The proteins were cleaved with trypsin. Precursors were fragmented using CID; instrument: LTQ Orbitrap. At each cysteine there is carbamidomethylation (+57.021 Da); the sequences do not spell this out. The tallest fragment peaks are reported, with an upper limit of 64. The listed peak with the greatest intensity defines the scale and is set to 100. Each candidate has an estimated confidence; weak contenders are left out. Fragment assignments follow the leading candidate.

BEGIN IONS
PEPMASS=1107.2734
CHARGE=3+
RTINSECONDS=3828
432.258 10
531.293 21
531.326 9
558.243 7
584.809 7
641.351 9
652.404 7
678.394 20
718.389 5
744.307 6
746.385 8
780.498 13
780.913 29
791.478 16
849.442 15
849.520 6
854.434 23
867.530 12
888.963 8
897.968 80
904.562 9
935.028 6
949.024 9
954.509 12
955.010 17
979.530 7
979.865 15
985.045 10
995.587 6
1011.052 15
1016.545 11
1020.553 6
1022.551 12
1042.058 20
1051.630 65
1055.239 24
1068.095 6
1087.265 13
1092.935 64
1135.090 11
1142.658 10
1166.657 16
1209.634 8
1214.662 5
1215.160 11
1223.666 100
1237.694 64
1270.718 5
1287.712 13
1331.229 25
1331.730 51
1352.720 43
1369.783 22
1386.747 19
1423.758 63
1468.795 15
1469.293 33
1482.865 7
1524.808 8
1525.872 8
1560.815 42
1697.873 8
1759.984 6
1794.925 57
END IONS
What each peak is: [(432.258, "y4"), (531.326, "y5"), (678.394, "y6"), (791.478, "y7"), (904.562, "y8"), (1051.630, "y9"), (1166.657, "y10"), (1237.694, "y11"), (1352.720, "y12"), (1423.758, "y13"), (1560.815, "y14"), (780.913, "y14(2+)"), (1697.873, "y15"), (849.442, "y15(2+)"), (1794.925, "y16"), (897.968, "y16(2+)"), (954.509, "y17(2+)"), (1011.052, "y18(2+)"), (1223.666, "y22(2+)"), (1287.712, "y23(2+)"), (1331.229, "y24(2+)"), (1468.795, "y26(2+)"), (979.530, "y26(3+)"), (1055.239, "y28(3+)"), (531.293, "b4"), (746.385, "b6"), (1525.872, "b13"), (1759.984, "b15"), (949.024, "b16(2+)"), (1042.058, "b18(2+)"), (1135.090, "b20(2+)"), (888.963, "y16-18(2+)"), (1214.662, "y22-18(2+)"), (1215.160, "y22-17(2+)"), (584.809, "b10-18(2+)"), (718.389, "a6"), (558.243, "internal-PHHAD"), (652.404, "internal-PNTILL"), (955.010, "y17(2+) 13C"), (979.865, "y26(3+) 13C"), (1331.730, "y24(2+) 13C"), (1469.293, "y26(2+) 13C")]
Best hit: (+43.01)-IVQFQSKPNTILLPHHADADFLLFVLSGR
Confidence in the match: 0.65